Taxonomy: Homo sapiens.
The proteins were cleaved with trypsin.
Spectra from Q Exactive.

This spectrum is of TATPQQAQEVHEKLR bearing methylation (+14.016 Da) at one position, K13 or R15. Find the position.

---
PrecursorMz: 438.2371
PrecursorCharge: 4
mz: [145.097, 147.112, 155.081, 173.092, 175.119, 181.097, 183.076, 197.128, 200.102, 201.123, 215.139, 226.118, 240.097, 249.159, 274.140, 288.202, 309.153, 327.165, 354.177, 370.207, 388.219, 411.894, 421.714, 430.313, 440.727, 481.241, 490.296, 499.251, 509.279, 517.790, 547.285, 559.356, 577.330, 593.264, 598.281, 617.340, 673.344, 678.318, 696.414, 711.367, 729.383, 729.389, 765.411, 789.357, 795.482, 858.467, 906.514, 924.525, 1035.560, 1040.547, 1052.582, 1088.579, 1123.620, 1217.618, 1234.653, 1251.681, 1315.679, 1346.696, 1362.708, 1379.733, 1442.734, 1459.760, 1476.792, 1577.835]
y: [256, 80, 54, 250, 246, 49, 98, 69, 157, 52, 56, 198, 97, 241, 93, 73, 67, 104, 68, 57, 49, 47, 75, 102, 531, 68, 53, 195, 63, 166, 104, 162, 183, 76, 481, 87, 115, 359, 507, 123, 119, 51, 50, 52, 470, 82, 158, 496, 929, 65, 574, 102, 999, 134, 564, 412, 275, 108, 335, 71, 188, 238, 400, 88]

K13 bears the modification, and the peptide is TATPQQAQEVHEK(+14.02)LR. With the modification on K13 there is a fit to y1 at 175.119 and y2 at 288.202; with it on R15 there is not.

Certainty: 90%
Annotation:
a2: 145.097
b2-H2O: 155.081
b2: 173.092
y1: 175.119
int. QA: 200.102
int. PQ: 226.118
b3: 274.140
y2: 288.202
int. TPQ-H2O: 309.153
int. TPQ: 327.165
int. PQQ: 354.177
y3: 430.313
b5-H2O: 481.241
b5: 499.251
y8-H2O 2+: 517.790
y4: 559.356
y10-H2O 2+: 617.340
y5: 696.414
y6: 795.482
y7-H2O: 906.514
y7: 924.525
y8-NH3: 1035.560
y8: 1052.582
y9: 1123.620
y10-NH3: 1234.653
y10: 1251.681
y11-NH3: 1362.708
y11: 1379.733
y12-NH3: 1459.760
y12: 1476.792
y13: 1577.835